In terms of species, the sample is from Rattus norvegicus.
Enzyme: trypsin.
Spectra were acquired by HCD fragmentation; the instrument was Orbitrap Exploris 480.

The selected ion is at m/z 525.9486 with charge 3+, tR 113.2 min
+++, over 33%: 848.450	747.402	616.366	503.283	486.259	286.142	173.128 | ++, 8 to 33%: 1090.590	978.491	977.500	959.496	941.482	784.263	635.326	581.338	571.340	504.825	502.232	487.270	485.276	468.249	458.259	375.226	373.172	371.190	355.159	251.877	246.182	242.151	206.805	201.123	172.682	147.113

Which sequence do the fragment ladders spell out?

With m/z 525.9486 and charge 3+, the precursor has a neutral mass of 1574.824 Da.

y series | from C-terminus | start H2O + H+ (19.018):
y1 147.113: +128.095 = K
y2 246.182: +99.069 = V
y3 375.226: +129.044 = E
y4 503.283: +128.057 = Q
y5 616.366: +113.083 = L/I
y6 747.402: +131.036 = M
y7 848.450: +101.048 = T
y8 977.500: +129.050 = E
y9 1090.590: +113.090 = L/I
Intact peptide (MH+) less the final y ion: 485.24 = a gap, not read here

b ions, from the N-terminus, starting at a proton (1.007):
b2 201.123: +200.116 = possibly L/I + S, or T + V (order not shown)
b4 373.172: +172.049 = possibly D + G (order not shown)
b5 486.259: +113.087 = L/I

Reading, N- to C-terminus: [gap 200.116][gap 172.049]LLETMLQEVK (unresolved stretches are given as masses). L = Leu or Ile.

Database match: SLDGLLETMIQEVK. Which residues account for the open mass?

SL weighs 200.116, for the gap of 200.116.
DG weighs 172.048, for the gap of 172.049.
The peptide's calculated mass is 1574.823 Da.

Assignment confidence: near certain
Assignments:
- 616.37: y5
- 173.13: a2
- 503.28: y4
- 747.40: y6
- 848.45: y7
- 486.26: b5
- 286.14: int(LDG)
- 468.25: b5-H2O
- 977.50: y8
- 959.50: y8-H2O
- 458.26: a5
- 355.16: b4-H2O
- 371.19: int(IQE)
- 485.28: y4-H2O
- 373.17: b4
- 502.23: int(MIQE)
- 581.34: b6-H2O
- 147.11: y1
- 201.12: b2
- 242.15: int(IQ)
- 375.23: y3
- 1090.59: y9
- 246.18: y2